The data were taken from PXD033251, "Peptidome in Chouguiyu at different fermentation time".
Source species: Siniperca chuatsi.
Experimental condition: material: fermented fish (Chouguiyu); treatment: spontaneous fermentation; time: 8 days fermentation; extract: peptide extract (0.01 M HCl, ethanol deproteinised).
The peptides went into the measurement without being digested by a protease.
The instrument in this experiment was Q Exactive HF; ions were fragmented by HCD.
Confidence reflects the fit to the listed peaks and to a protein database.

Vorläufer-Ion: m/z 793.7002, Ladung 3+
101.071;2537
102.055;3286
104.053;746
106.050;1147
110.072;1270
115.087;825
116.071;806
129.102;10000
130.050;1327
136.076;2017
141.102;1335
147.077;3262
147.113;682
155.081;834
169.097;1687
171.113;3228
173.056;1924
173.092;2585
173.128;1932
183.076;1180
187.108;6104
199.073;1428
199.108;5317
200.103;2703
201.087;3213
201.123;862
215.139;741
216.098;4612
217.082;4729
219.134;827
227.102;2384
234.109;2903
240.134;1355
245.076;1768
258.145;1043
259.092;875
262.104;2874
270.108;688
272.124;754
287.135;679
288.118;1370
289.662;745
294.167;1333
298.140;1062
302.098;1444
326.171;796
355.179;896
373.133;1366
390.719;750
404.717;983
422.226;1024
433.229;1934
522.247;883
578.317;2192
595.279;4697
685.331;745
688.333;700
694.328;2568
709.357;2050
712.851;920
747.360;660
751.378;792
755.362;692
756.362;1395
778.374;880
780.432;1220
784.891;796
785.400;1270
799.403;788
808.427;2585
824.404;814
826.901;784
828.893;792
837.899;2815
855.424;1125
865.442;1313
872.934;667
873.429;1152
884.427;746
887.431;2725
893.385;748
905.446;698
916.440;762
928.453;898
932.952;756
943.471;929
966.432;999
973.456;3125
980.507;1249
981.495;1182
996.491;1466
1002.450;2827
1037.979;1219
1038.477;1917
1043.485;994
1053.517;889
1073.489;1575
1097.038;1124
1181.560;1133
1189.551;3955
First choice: RHQGVMVGMGQKDSYVGDEAQS (99%)
Mods: none
Chemical formula: C97H155N31O35S2
Precursor error: +1.9 ppm
Matched intensity: 39%
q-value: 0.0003
Order taken from the database: R1-H2, G4-V5, K12-D13, G17-D18
Assigned peaks:
106.050 → y1
234.109 → y2
294.167 → b2
422.226 → b3
578.317 → b5
289.662 → b5^2
709.357 → b6
355.179 → b6^2
808.427 → b7
404.717 → b7^2
865.442 → b8
433.229 → b8^2
996.491 → b9
1053.517 → b10
1181.560 → b11
712.851 → b13^2
756.362 → b14^2
837.899 → b15^2
887.431 → b16^2
973.456 → b18^2
1037.979 → b19^2
1073.489 → b20^2
216.098 → y2-H2O
217.082 → y2-NH3
287.135 → y3-H2O
288.118 → y3-NH3
747.360 → b14-H2O^2
828.893 → b15-H2O^2
780.432 → a7
272.124 → int VGD
302.098 → int GDE
373.133 → int GDEA
101.071 → immonium Q
102.055 → immonium E
104.053 → immonium M
110.072 → immonium H
136.076 → immonium Y
1038.477 → b19^2 13C